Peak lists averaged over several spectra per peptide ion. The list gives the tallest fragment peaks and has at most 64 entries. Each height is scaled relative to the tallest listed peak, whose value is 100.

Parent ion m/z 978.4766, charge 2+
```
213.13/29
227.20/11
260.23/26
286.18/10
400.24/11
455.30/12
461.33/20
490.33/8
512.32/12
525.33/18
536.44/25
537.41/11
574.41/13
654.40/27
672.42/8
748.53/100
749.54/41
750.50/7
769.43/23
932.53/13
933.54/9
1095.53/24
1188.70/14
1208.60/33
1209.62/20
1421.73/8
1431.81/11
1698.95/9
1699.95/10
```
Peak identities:
y6: 748.53
y6 iso1: 749.54
b10: 1208.60
b6: 654.40
y2: 260.23
y4: 536.44
b9: 1095.53
b7: 769.43
b10 iso1: 1209.62
b5: 525.33
b8: 932.53
y4 iso1: 537.41
y11: 1431.81
y14 iso1: 1699.95
y14: 1698.95
b8 iso1: 933.54
Ranking: {"PC(cam)GPLEDYYIPDYILK": 0.99}
Modified residues: carbamidomethylation on C2
Share of listed intensity explained: 71%
Cleavages seen: 9 of 15
Residues the ladder does not order: P1-C2, G3-L5, P11-D12, Y13-I14, L15-K16

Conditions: The sample was obtained from Zea mays. The method of fragmentation was HCD. MS2 resolution: low (0.5 m/z tolerance).